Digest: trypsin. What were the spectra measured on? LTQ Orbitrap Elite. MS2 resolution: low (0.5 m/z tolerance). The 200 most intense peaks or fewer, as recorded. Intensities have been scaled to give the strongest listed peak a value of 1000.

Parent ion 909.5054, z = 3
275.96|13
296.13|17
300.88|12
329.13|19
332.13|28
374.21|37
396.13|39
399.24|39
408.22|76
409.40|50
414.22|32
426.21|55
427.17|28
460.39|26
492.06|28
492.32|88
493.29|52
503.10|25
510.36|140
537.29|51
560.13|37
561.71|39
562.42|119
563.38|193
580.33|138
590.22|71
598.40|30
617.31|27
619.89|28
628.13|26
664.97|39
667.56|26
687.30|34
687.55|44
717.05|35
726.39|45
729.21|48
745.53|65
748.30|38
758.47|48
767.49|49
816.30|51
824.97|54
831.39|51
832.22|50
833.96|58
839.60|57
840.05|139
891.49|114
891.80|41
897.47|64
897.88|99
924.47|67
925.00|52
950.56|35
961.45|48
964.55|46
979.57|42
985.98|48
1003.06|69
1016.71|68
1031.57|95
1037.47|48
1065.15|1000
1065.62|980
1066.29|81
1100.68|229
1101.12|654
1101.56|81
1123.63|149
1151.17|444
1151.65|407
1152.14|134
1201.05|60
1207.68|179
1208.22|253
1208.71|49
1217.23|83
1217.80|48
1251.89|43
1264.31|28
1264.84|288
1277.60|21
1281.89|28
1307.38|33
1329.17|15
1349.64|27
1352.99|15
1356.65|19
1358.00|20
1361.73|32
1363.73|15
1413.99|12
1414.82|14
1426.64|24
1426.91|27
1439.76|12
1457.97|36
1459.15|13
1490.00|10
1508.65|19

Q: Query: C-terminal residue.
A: That is lysine (K).

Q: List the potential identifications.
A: QALLTAPALGLPDLTKPFELFVDEK
Conf.: 0.99
Not ruled out: none in contention

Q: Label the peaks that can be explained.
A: y19²⁺ at 1065.15 | y21²⁺ at 1151.17 | y20²⁺ at 1100.68 | y22²⁺ at 1207.68 | y9 at 1123.63 | b5-NH3 at 510.36 | b6-H2O at 580.33 | y9²⁺ at 562.42 | b11-H2O at 1031.57 | b23-H2O²⁺ at 1217.23 | b4-H2O at 408.22 | y18²⁺ at 1016.71 | y14²⁺ at 839.60 | b4 at 426.21 | b6 at 598.40 | y23²⁺ at 1264.31

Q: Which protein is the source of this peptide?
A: Gag-Pol polyprotein (gag-pro-pol, G4V4Z1), residues 1006 to 1030 (not unique: other genes encoding it, 7).

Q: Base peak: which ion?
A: m/z 1065.15, ion y19²⁺, the last 19 residues (PALGLPDLTKPFELFVDEK), charge 2+.